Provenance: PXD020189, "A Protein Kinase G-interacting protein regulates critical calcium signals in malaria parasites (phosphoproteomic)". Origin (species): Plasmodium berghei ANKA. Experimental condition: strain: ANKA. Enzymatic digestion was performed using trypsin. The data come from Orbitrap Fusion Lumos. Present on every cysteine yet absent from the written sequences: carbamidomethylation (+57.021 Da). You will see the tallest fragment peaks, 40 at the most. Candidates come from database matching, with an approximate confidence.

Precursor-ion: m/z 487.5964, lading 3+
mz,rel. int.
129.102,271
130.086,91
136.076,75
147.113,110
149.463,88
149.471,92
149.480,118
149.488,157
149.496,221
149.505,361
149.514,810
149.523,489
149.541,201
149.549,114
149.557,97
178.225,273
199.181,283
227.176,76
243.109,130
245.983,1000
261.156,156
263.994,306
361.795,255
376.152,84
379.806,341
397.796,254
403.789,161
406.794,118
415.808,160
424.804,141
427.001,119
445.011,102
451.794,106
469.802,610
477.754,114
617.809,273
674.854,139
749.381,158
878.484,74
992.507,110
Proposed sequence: IINQDKPDYINK - 90%
Molecular formula: C65H105N17O21 | Explained intensity: 18%
Ions assigned: 199.181: a2; 617.809: y10^2; 129.102: y1-18; 749.381: y6; 261.156: y2; 992.507: y8; 147.113: y1; 130.086: y1-17; 227.176: b2; 136.076: immonium Y